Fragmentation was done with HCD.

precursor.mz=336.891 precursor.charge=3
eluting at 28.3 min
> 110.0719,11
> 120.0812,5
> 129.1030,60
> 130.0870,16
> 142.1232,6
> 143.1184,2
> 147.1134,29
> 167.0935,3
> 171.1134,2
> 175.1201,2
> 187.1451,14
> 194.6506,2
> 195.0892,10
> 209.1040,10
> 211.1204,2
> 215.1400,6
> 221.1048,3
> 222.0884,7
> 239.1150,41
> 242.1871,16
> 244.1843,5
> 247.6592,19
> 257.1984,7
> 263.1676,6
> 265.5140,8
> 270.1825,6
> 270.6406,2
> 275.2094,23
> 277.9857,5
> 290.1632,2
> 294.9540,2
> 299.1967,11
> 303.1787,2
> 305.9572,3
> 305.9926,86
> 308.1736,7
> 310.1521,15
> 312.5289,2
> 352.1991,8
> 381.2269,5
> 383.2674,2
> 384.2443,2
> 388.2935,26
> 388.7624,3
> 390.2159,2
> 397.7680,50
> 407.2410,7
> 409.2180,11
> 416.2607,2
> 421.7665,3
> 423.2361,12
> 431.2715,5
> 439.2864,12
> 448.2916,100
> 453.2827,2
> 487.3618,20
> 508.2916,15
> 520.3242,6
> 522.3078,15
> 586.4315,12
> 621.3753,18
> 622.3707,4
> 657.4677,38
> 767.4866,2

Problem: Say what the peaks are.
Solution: y1 +K at 147.1134, y2 +K at 275.2094, y3 +I at 388.2935, y3^2 at 194.6506, y4 +V at 487.3618, y4^2 at 244.1843, y5 +V at 586.4315, y6 +A at 657.4677, y7^2 +H at 397.7680, y7^3 at 265.5140, y8^2 +T at 448.2916, y8^3 at 299.1967, b2 +IT at 215.1400, b3 +H at 352.1991, b4 +A at 423.2361, b5 +V at 522.3078, b6 +V at 621.3753, y1-H2O at 129.1030, y1-NH3 at 130.0870, y2-H2O at 257.1984, y8-H2O^2 at 439.2864, a2 at 187.1451, int. AV-CO at 143.1184, int. AV at 171.1134, int. HA at 209.1040, int. TH-CO at 211.1204, int. TH-H2O at 221.1048, int. TH at 239.1150, int. IK at 242.1871, int. AVV at 270.1825, int. HAV at 308.1736, int. THA at 310.1521, int. AVVI at 383.2674, int. HAVV at 407.2410, int. THAV at 409.2180, H immonium at 110.0719

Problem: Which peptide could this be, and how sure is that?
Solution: ITHAVVIKK (near certain)